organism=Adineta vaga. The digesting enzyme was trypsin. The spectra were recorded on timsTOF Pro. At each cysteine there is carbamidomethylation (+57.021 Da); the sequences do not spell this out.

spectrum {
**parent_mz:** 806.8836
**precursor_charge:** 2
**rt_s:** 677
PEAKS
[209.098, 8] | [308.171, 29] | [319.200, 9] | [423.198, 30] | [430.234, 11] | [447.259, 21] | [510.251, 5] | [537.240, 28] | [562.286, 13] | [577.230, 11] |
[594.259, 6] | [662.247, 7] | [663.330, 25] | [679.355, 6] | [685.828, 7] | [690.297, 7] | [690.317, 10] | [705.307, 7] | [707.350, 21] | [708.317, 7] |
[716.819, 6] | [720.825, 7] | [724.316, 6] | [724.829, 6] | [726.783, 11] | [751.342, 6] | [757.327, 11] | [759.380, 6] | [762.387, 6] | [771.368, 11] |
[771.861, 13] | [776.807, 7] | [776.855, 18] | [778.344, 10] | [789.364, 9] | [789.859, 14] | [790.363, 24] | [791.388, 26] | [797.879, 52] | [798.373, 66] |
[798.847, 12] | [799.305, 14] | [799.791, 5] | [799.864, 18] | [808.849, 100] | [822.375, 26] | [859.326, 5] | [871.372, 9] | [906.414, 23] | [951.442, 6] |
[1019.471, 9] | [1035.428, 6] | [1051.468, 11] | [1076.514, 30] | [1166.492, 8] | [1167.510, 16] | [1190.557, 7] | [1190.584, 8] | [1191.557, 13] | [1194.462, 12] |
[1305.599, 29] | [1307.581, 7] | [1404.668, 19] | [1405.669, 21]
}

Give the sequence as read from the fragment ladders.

Charge 2+ and m/z 806.8836 put the neutral mass of the precursor at 1611.753 Da.

y ladder (C-terminus first), start = water + proton (19.018):
y? 319.200: +300.182 = an unresolved gap
y? 447.259: +128.059 = Q
y? 562.286: +115.027 = D
y? 663.330: +101.044 = T
y? 791.388: +128.058 = Q
y? 906.414: +115.026 = D
y? 1076.514: +170.100 = a mass that would fit A + V, or G + L/I
y? 1190.557: +114.043 = N
y? 1305.599: +115.042 = D
y? 1404.668: +99.069 = V
From the final y ion to the full peptide (MH+): 208.09 = a mass that would fit A + H

With a proton (1.007) as the starting point, the b ladder from the N-terminus reads:
b? 308.171: +307.164 = an unresolved gap
b? 423.198: +115.027 = D
b? 537.240: +114.042 = N
b? 594.259: +57.019 = G
b? 707.350: +113.091 = L/I
b? 822.375: +115.025 = D
b? 1051.468: +229.093 = a mass that would fit Q + T
b? 1166.492: +115.024 = D

The steps fix {208.09}VDNGLDQTDQ{300.182}, where a mass stands for residues that they leave open. L stands for leucine or isoleucine, which have the same mass.

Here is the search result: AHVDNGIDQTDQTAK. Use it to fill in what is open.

AH accounts for the 208.09 gap (calc. 208.096).
TAK accounts for the 300.182 gap (calc. 300.180).
The whole peptide comes to 1611.749 Da, against 1611.753 measured.

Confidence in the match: 0.99
What each peak is:
mz,ion
308.171,b3
319.200,y3
423.198,b4
430.234,y4-NH3
447.259,y4
510.251,y9++
537.240,b5
562.286,y5
577.230,b6-NH3
594.259,b6
663.330,y6
679.355,a7
690.317,b7-NH3
707.350,b7
724.829,b14-H2O++
771.368,y14++
791.388,y7
797.879,p-H2O++
798.373,p-NH3++
822.375,b8
906.414,y8
1051.468,b10
1076.514,y10
1166.492,b11
1190.557,y11
1305.599,y12
1404.668,y13
1405.669,y13 iso1